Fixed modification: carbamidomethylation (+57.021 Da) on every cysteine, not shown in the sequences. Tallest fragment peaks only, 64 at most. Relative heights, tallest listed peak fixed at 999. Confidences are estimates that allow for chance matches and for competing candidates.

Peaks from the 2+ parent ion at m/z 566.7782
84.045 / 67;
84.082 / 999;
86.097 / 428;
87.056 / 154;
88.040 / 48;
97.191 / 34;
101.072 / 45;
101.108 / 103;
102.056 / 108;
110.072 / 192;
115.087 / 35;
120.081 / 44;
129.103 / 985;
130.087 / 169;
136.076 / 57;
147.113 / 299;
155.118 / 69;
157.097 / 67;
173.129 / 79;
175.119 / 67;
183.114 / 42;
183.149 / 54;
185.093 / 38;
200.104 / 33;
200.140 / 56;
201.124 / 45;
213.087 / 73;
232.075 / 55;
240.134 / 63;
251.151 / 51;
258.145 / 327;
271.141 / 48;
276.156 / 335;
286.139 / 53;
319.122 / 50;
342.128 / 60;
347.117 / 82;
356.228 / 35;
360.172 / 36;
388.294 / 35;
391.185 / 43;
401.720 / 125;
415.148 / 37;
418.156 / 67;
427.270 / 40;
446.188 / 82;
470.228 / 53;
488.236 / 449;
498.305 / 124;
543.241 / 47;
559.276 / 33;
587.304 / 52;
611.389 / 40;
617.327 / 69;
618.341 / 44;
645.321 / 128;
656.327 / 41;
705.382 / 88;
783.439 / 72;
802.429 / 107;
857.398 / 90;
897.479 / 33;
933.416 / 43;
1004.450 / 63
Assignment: KACWVPDEK, firm
Modifications: only the fixed ones
Elemental formula: C50H77N13O15S
Error: +3.1 ppm
Share of listed intensity explained: 63%
Bonds covered: 8 of 8
From protein: Myosin heavy chain isoform L (Mhc, A0A1B1NJ80)
Neutral mass: 1131.542 Da
Order not shown by the fragments: none
Fragment ions: {"y1": 147.113, "y2": 276.156, "y3": 391.185, "y4": 488.236, "y5": 587.304, "y7": 933.416, "y8": 1004.450, "b2": 200.140, "b3": 360.172, "b5": 645.321, "b7": 857.398, "y1-H2O": 129.103, "y1-NH3": 130.087, "y2-H2O": 258.145, "y4-H2O": 470.228, "b2-NH3": 183.114, "a1": 101.108, "a5": 617.327, "internal PDE": 342.128, "internal ACW": 418.156, "internal CWV": 446.188, "internal CWVP": 543.241, "Imm-E-H2O": 84.045, "Imm-K-NH3": 84.082, "Imm-D": 88.040, "Imm-E": 102.056}

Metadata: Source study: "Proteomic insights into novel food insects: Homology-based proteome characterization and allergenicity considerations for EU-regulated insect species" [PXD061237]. Proteins were cut into peptides with trypsin. MS instrument: Q Exactive HF.